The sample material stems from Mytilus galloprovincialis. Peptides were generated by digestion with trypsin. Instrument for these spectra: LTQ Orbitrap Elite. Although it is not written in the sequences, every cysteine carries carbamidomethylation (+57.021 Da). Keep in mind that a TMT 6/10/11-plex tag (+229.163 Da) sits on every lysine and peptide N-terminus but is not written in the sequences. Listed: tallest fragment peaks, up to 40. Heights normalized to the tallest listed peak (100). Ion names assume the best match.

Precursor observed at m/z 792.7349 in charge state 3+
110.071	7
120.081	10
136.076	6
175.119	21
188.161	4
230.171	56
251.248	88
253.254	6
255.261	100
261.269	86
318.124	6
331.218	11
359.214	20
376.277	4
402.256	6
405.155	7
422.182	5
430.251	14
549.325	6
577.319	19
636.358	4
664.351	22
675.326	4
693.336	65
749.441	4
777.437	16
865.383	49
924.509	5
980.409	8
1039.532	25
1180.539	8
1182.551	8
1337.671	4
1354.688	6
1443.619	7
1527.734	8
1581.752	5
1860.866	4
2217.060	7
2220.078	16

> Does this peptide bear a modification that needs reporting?
No modifications to list.

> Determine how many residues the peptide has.
17 residues.

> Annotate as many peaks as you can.
y1 +R = 175.119, y3 +SC = 422.182, y6 +GTI = 693.336, y8 +GD = 865.383, y9 +D = 980.409, y10 +K = 1337.671, b1 +E = 359.214, b2 +A = 430.251, b3 +F = 577.319, b4 +S = 664.351, b5 +L = 777.437, b6 +F = 924.509, b7 +D = 1039.532, y2-17 = 318.124, y3-17 = 405.155, y6-18 = 675.326, y12-18 = 1581.752, a1 = 331.218, a2 = 402.256, a3 = 549.325, a4 = 636.358, a5 = 749.441, imm F = 120.081, cleaved tag = 230.171

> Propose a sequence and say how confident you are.
#1 EAFSLFDKDGDGTISCR, probability 99%

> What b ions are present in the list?
b1, b2, b3, b4, b5, b6 and b7.